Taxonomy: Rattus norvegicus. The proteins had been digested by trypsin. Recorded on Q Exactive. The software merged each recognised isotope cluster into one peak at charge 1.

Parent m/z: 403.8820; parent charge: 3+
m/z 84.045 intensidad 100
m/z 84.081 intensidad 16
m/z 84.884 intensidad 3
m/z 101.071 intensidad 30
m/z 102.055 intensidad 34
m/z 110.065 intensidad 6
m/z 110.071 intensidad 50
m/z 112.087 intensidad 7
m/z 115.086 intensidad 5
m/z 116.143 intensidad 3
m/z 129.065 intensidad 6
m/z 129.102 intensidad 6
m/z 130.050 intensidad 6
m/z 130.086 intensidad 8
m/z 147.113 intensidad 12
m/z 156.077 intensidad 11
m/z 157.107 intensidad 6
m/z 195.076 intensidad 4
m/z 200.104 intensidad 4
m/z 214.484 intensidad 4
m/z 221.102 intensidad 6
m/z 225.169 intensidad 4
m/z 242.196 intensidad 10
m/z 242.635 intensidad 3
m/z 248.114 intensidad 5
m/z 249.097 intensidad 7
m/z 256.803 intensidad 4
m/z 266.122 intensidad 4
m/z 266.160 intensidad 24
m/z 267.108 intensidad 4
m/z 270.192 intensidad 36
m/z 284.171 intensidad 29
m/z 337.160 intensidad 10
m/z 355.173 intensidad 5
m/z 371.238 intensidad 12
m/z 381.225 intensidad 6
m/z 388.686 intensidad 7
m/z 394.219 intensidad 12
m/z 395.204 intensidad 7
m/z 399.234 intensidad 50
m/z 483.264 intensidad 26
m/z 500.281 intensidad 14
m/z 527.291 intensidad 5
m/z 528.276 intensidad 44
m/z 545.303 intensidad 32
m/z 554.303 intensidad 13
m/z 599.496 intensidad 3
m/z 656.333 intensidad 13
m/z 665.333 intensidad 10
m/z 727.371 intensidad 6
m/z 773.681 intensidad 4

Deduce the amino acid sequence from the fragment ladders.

The precursor m/z of 403.8820 at charge 3+ translates to a neutral mass of 1208.624 Da.

y series, reading in from the C-terminus, initial value water plus a proton (19.018):
y1 147.113: +128.095 = K
y2 284.171: +137.058 = H
y4 483.264: +199.093 = a gap that may be A + Q (this step gives no order)
y5 554.303: +71.039 = A
The whole peptide (MH+) lies 655.33 above the last y ion, matching a stretch of undetermined residues

b ladder, read from the N-terminal end, beginning with a proton (1.007):
b2 270.192: +269.185 = a gap that may be L/I + R (this step gives no order)
b3 399.234: +129.042 = E
b4 528.276: +129.042 = E
b5 656.333: +128.057 = Q
b6 727.371: +71.038 = A

Reading, N- to C-terminus: (269.185 Da)EEQA(199.093 Da)HK (unresolved stretches are given as masses).

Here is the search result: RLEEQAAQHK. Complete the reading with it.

269.185: RL, 269.185 by calculation
199.093: AQ, 199.096 by calculation
Calculated mass 1208.626 Da; observed 1208.624 Da.

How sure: confident
Matched peaks:
ion	m/z
imm(E-H2O)	84.045
imm(H)	110.071
b3	399.234
b4	528.276
b2	270.192
imm(E)	102.055
imm(Q)	101.071
y2	284.171
y4	483.264
y2-H2O	266.160
imm(K-NH3)	84.081
a4	500.281
y5	554.303
b5	656.333
a3	371.238
y1	147.113
y3-H2O	394.219
a2	242.196
int AQH	337.160
y6-NH3	665.333
y1-NH3	130.086
y3-NH3	395.204
imm(R-NH3)	112.087
b3-H2O	381.225
y1-H2O	129.102
b6	727.371
int QA	200.104
int QH	266.122